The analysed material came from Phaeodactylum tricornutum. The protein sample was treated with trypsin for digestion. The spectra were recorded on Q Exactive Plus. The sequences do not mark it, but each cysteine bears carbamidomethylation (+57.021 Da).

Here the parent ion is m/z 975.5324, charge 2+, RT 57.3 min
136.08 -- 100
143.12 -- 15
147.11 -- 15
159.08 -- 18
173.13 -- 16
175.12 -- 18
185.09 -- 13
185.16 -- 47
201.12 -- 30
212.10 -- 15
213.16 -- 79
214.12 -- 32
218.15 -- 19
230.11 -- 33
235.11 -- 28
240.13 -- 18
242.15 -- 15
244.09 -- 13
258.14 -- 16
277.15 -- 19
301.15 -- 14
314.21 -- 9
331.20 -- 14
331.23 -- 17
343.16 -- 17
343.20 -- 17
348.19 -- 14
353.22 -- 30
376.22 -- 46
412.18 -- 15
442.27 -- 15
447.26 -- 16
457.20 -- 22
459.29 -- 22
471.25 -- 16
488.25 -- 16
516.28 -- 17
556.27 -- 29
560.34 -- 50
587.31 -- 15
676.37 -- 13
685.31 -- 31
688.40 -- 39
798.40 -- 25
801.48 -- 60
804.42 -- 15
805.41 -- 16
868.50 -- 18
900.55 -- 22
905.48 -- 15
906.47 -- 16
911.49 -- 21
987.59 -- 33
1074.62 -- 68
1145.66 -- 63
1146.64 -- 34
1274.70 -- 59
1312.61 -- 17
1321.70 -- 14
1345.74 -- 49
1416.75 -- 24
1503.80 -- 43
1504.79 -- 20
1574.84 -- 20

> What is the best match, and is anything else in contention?
VLYASAAEASSVLQTQIAK, probability 99%

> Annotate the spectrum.
- 136.08: immonium Y
- 213.16: b2
- 1074.62: y10
- 1145.66: y11
- 801.48: y7
- 1274.70: y12
- 560.34: y5
- 1345.74: y13
- 185.16: a2
- 376.22: b3
- 1503.80: y15
- 688.40: y6
- 987.59: y9
- 230.11: internal QT
- 201.12: y2-NH3
- 235.11: internal YA
- 1416.75: y14
- 459.29: y4
- 900.55: y8
- 1574.84: y16
- 277.15: internal LY
- 218.15: y2
- 159.08: internal AS
- 343.20: internal LQT
- 516.28: b5-H2O
- 343.16: internal AAEA
- 331.23: y3
- 805.41: b8
- 447.26: b4
- 471.25: internal LQTQ
- 242.15: internal LQ
- 147.11: y1
- 212.10: internal QT-H2O
- 442.27: y4-NH3
- 587.31: b6-H2O
- 301.15: internal ASAA
- 348.19: internal LYA
- 676.37: b7
- 314.21: y3-NH3